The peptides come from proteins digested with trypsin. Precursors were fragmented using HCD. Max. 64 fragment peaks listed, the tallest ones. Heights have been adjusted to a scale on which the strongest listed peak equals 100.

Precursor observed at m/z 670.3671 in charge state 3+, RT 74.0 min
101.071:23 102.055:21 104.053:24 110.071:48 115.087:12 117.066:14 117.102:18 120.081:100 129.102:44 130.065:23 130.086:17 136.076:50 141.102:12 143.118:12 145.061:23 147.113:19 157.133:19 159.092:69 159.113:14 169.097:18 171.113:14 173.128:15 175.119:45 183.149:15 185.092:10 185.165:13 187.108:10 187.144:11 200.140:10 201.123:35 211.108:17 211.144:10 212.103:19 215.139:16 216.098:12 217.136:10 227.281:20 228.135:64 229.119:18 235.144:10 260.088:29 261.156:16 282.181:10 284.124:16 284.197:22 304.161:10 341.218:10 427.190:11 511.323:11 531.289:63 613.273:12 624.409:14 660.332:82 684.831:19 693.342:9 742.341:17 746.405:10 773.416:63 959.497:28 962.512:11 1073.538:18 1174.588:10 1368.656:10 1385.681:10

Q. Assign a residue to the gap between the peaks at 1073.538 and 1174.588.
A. A difference of 101.050 is observed; it matches threonine (T), residue mass 101.048.

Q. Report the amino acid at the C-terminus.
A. That is arginine (R).

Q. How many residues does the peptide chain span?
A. 18 amino acid residues.

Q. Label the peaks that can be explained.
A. imm. Q (101.071); imm. E (102.055); imm. W (159.092); y_1 (175.119); a_2 (200.140); b_2-NH3 (211.108); b_2 (228.135); int IGL (284.197); y_2 (304.161); b_3 (341.218); b_5 (511.323); y_5 (531.289); int PNTNW (613.273); b_6 (624.409); y_6 (660.332); y_12-NH3++ (684.831); y_12++ (693.342); y_7 (773.416); y_8 (959.497); y_9 (1073.538); y_10 (1174.588); y_12-NH3 (1368.656); y_12 (1385.681)

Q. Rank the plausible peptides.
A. {"VQIGLLPNTNWLEGAVER": "very strong, 99%"}

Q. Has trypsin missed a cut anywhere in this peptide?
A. Missed sites: 0.

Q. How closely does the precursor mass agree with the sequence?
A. The m/z should be 670.3653 in theory, so the error is +2.6 ppm.

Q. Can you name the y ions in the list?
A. y1, y2, y5, y6, y7, y8, y9, y10 and y12.

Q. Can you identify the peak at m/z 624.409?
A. m/z 624.409 corresponds to b_6, i.e. the first 6 residues (VQIGLL), charge 1+.